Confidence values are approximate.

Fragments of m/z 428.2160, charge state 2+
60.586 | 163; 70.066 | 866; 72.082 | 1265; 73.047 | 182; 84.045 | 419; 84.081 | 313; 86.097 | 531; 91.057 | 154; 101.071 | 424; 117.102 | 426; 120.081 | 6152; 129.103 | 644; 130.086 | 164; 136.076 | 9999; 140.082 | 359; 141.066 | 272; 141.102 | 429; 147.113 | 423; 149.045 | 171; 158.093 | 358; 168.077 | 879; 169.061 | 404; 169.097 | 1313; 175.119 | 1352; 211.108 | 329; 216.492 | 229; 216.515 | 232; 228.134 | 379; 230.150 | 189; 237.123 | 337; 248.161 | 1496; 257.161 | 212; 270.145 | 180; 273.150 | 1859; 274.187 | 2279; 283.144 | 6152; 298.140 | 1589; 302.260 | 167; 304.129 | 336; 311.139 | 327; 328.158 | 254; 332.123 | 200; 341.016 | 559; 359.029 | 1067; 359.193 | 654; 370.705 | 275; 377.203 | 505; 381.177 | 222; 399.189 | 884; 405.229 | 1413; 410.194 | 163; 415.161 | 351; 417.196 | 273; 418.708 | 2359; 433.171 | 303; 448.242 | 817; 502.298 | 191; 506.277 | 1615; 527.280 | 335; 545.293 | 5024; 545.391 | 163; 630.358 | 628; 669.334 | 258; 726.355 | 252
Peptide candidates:
1) FYPAETK 0.99
Elemental formula: C41H58N8O12; Calculated mass: 854.4174 Da; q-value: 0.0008; Protein's organism: Ectocarpus siliculosus; Precursor neutral mass: 854.417 Da
Fragment assignments: 136.076 (immonium Y), 120.081 (immonium F), 283.144 (a_2), 545.293 (y_5), 273.150 (y_5^2), 298.140 (int(PAE)), 248.161 (y_2), 169.097 (int(PA)), 399.189 (int(PAET)), 70.066 (immonium P), 448.242 (y_4), 359.193 (y_3-18), 129.103 (y_1-18), 377.203 (y_3), 141.102 (int(PA-28)), 147.113 (y_1), 84.045 (immonium E-18), 527.280 (y_5-18), 311.139 (b_2), 84.081 (immonium K-17), 230.150 (y_2-18), 130.086 (y_1-17)

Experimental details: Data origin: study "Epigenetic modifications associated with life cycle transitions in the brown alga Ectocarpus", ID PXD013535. Sample organism: Ectocarpus siliculosus. Conditions of this sample: strain: Ec32; material: histones from isolated nuclei; extract: acid-extracted histones, SDS-PAGE gel band, protease digest. Cleavage enzyme: trypsin. Fragmentation: HCD; instrument: Q Exactive HF-X.